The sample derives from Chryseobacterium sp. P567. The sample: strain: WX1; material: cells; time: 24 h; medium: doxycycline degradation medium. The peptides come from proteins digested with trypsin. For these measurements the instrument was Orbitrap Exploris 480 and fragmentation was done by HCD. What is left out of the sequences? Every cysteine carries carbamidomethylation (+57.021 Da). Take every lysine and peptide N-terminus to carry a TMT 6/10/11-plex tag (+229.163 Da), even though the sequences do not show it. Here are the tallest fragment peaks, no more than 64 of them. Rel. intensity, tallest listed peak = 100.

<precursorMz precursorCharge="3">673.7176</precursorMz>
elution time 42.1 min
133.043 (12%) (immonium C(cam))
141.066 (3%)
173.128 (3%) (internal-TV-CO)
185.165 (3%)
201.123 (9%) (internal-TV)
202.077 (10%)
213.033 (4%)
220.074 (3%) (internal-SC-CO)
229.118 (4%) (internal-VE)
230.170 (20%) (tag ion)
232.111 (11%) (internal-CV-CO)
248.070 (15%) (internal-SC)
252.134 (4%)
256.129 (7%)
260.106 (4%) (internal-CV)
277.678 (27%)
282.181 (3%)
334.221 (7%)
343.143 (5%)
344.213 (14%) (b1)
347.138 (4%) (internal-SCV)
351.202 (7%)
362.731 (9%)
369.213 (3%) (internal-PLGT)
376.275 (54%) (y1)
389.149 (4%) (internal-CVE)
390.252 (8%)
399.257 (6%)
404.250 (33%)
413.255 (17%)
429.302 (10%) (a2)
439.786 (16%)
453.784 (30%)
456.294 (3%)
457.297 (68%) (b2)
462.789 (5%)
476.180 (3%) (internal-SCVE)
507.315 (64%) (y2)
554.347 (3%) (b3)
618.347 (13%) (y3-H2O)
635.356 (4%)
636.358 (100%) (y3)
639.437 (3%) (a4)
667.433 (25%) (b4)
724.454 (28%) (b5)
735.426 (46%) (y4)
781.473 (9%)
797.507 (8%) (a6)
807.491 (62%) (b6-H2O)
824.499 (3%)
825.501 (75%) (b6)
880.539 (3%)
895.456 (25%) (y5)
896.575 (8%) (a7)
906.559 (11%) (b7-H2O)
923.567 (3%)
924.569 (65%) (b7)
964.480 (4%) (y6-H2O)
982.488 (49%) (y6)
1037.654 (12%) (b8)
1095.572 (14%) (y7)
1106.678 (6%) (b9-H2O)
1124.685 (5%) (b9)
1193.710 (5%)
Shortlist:
  NIPLGTVISCVEMK	99%
Calculated mass: 2018.1310 Da
Matched intensity: 79%
Cleavages seen: 13 of 13
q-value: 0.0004
Observed mass: 2018.131 Da